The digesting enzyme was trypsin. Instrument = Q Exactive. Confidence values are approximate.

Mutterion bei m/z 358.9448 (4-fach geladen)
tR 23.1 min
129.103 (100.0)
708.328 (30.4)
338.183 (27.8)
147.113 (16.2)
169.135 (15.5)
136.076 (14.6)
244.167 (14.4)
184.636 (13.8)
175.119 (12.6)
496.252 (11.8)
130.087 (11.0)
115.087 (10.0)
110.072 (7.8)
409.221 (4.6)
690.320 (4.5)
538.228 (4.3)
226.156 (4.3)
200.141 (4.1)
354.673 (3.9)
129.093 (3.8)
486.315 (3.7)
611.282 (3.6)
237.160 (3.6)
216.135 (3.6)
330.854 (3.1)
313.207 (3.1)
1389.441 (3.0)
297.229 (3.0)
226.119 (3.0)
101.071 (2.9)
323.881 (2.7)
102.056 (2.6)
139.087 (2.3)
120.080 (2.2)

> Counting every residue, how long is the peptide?
Its length is 13 residues.

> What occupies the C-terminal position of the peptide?
Arginine (R).

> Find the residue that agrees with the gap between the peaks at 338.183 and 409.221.
The gap is 71.038, which matches alanine (A), residue mass 71.037.

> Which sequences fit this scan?
- AKPVNSKPDSAYR | confident, 99%

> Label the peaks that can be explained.
ion	m/z
Imm-Y	136.076
y1	175.119
b2	200.141
y2	338.183
y6++	354.673
y3	409.221
y4	496.252
y5	611.282
y6-H2O	690.320
y6	708.328